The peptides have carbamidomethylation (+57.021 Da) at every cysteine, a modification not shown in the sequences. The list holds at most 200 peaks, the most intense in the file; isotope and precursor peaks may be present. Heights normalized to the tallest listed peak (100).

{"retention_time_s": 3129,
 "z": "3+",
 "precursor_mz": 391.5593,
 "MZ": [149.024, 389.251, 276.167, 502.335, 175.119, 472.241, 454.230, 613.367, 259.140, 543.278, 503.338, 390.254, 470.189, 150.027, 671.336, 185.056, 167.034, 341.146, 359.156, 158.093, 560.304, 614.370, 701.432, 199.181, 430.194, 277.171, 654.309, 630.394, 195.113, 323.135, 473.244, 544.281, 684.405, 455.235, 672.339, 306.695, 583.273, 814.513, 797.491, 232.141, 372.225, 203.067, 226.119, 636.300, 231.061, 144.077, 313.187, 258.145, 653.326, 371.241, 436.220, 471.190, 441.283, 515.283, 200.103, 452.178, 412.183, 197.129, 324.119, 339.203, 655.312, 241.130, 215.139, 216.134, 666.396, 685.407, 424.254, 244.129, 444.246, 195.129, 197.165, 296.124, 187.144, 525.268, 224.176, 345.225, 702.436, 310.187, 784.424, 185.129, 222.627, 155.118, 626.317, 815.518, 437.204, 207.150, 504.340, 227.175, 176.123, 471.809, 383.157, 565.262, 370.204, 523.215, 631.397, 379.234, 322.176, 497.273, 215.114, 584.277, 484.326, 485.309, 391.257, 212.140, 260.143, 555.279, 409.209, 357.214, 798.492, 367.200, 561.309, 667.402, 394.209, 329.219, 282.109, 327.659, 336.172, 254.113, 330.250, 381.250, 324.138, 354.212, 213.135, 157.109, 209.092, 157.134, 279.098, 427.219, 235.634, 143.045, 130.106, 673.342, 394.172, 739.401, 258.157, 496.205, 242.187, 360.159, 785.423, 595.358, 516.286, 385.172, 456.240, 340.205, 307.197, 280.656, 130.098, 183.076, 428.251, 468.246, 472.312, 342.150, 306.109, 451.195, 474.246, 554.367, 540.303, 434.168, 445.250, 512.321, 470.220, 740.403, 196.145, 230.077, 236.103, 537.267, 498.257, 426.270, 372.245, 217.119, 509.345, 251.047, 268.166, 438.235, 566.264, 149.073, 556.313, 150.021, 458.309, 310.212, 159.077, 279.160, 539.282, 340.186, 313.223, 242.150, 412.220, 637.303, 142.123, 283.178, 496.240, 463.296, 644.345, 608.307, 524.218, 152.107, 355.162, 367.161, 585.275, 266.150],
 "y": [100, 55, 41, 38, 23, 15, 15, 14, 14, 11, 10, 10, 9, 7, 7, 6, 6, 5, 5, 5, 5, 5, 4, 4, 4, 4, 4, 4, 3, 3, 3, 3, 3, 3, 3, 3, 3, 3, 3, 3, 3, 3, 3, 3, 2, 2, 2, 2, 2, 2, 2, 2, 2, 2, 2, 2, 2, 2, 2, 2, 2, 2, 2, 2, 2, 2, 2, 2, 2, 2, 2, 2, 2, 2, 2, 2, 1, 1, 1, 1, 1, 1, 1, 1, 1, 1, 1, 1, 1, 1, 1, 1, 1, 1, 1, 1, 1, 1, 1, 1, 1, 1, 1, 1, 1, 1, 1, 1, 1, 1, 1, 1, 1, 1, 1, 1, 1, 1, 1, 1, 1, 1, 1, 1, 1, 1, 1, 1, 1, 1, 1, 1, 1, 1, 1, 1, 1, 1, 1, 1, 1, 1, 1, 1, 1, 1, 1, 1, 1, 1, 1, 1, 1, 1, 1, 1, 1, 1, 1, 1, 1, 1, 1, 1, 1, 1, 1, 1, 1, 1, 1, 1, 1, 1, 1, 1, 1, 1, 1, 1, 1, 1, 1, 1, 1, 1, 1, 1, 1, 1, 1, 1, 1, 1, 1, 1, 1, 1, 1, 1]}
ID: DDKLAQLITR
ID confidence: high
Modifications: none | Bond coverage: 8 of 9 | Precursor neutral mass: 1171.656 Da | Residues the ladder does not order: none
Interpreted peaks:
157.109: y1-H2O
157.134: internal LA-CO
158.093: y1-NH3
175.119: y1
176.123: y1 isotope
185.129: internal LA
187.144: internal IT-CO
195.129: y3++
197.129: internal IT-H2O
199.181: internal LI-CO
200.103: internal AQ
203.067: a2
215.139: internal IT
216.134: internal DK-CO
227.175: internal LI
231.061: b2
242.150: internal QL
242.187: internal KL
244.129: internal DK
258.157: y2-H2O
259.140: y2-NH3
260.143: y2-NH3 isotope
276.167: y2
277.171: y2 isotope
306.695: y5-H2O++
307.197: y5-H2O++ isotope
313.187: internal LAQ
313.223: internal KLA
327.659: b6-NH3++
336.172: b6++
341.146: b3-H2O
342.150: b3-H2O isotope
357.214: internal DKL
359.156: b3
360.159: b3 isotope
371.241: y3-H2O
372.225: y3-NH3
372.245: y3-H2O isotope
389.251: y3
390.254: y3 isotope
391.257: y3 2nd isotope
426.270: internal LAQL
428.251: internal DKLA
441.283: internal KLAQ
444.246: a4
445.250: a4 isotope
454.230: b4-H2O
455.235: b4-H2O isotope
456.240: b4-H2O 2nd isotope
463.296: y8-NH3++
471.809: y8++
472.241: b4
472.312: y8++ isotope
473.244: b4 isotope
474.246: b4 2nd isotope
484.326: y4-H2O
485.309: y4-NH3
502.335: y4
503.338: y4 isotope
504.340: y4 2nd isotope
515.283: a5
516.286: a5 isotope
525.268: b5-H2O
543.278: b5
544.281: b5 isotope
613.367: y5-NH3
614.370: y5-NH3 isotope
630.394: y5
631.397: y5 isotope
653.326: b6-H2O
654.309: b6-NH3
655.312: b6-NH3 isotope
671.336: b6
672.339: b6 isotope
673.342: b6 2nd isotope
684.405: y6-NH3
685.407: y6-NH3 isotope
701.432: y6
702.436: y6 isotope
784.424: b7
785.423: b7 isotope
797.491: y7-NH3
798.492: y7-NH3 isotope
814.513: y7
815.518: y7 isotope

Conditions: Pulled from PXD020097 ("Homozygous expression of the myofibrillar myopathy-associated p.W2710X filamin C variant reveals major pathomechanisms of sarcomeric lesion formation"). Sampled organism(s): Mus musculus. Laser microdissection of type I and II soleus fiber sarcoplasm; formic acid lysis, reduction/alkylation, tryptic digestion; ~200 ng peptides on UltiMate 3000 nano LC coupled to Q Exactive, label-free DDA; Mascot search, spectral counting. The sample: material: soleus muscle fiber sarcoplasm, laser-microdissected; extract: tryptic digest. The protease here was trypsin. Instrument: Q Exactive.